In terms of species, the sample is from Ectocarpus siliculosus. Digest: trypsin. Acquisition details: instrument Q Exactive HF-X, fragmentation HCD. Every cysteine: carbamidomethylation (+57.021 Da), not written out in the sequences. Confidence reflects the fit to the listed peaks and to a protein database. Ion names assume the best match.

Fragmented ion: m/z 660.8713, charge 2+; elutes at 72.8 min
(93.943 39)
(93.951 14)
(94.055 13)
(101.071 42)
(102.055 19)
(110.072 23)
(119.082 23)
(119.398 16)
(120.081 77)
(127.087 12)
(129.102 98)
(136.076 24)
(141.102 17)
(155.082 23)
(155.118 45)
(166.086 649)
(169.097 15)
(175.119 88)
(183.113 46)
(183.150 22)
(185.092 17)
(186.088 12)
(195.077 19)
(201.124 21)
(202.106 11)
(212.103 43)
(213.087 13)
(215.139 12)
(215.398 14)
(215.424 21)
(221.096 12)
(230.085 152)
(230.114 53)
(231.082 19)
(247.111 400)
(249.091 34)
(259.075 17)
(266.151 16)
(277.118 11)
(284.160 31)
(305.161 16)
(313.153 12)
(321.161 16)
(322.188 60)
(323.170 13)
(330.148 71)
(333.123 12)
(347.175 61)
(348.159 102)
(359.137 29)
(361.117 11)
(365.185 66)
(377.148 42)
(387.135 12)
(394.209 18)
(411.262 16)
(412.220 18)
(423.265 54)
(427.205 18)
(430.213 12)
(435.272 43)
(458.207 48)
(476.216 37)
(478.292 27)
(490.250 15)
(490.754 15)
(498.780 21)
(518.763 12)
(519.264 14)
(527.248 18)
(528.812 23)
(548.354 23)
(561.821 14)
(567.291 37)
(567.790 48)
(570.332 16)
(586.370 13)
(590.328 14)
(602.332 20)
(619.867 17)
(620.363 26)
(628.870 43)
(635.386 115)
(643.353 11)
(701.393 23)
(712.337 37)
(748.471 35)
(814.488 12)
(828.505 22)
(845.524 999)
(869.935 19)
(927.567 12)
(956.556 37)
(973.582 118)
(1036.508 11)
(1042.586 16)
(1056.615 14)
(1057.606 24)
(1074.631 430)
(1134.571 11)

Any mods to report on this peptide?
The answer is yes: oxidation on M2.

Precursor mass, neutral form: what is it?
Mass (neutral) 1319.728 Da, computed as (m/z − 1.00728) × 2.

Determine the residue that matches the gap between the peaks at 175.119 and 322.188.
A difference of 147.069 is observed; it matches phenylalanine (F), residue mass 147.068.

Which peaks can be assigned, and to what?
845.52,y7
1074.63,y9
247.11,b2
973.58,y8
635.39,y5
348.16,b3
175.12,y1
120.08,immonium F
330.15,b3-H2O
322.19,y2
423.27,y7 2+
230.11,TQ internal
458.21,b4-H2O
183.11,b2-CH4SO
212.10,TQ-H2O internal
435.27,y3
628.87,parent-CH4SO 2+
101.07,immonium Q
377.15,M(+15.99)TQ internal
476.22,b4
956.56,y8-NH3
748.47,y6
249.09,M(+15.99)T internal
284.16,b3-CH4SO
359.14,M(+15.99)TQ-H2O internal
478.29,y8-H2O 2+
1057.61,y9-NH3
528.81,y9-H2O 2+
548.35,y4
828.51,y7-NH3
201.12,IS internal
602.33,y10-H2O 2+
412.22,b4-CH4SO
411.26,PISL internal
305.16,y2-NH3
1056.62,y9-H2O
221.10,M(+15.99)T-CO internal

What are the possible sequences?
VM(+15.99)TQPISLIFR (prob. 0.99)
Probable co-eluting peptide: LKDDEVTHDLIDALVQR [z=3] - y5 586.37, y6 701.39, y8 927.57, y9 1042.59